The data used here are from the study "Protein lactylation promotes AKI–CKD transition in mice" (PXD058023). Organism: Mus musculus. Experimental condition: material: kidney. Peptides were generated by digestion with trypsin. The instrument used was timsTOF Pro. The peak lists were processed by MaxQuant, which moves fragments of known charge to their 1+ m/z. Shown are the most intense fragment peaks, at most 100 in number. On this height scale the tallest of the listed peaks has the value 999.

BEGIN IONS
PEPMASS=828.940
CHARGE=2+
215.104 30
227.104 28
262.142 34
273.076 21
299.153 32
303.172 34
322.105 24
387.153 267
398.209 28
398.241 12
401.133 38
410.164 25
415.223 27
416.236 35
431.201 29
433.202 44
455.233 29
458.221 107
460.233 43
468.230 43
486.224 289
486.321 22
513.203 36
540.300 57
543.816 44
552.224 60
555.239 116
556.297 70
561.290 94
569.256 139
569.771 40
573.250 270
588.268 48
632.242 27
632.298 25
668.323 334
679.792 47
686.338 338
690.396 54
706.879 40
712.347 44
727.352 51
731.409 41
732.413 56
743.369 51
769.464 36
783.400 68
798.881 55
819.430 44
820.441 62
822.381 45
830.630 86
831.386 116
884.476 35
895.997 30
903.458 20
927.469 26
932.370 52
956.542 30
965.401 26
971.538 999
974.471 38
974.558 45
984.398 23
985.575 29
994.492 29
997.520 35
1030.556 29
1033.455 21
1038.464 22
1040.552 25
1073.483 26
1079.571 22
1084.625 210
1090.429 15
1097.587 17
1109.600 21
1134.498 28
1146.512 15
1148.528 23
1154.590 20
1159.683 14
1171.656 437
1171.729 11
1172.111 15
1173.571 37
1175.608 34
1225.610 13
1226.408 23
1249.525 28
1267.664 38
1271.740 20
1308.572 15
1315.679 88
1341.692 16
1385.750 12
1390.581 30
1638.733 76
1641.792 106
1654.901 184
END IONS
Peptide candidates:
#1 GDVDVSLPK(+86.04)VEGDLK, more likely than not, 75%
#2 GDVDVSLPKVEGDLK(+86.04), less likely, 10%
Protein match: AHNAK nucleoprotein (Ahnak, E9Q616)
Taxon: Mus musculus
Observed mass: 1655.865 Da
Identified fragments, taking the likeliest candidate: {"int DV": 215.104, "b4": 387.153, "y4-NH3": 415.223, "a5": 458.221, "b5": 486.224, "int PK(+86.04)VE": 540.300, "b6-H2O": 555.239, "y5": 561.290, "b6": 573.250, "b7-H2O": 668.323, "b7": 686.338, "int PK(+86.04)VEGD": 712.347, "b8": 783.400, "parent-NH3++": 820.441, "y8": 971.538, "b9": 997.520, "b10-NH3": 1079.571, "y9": 1084.625, "y10": 1171.656, "b11": 1225.610, "y12": 1385.750}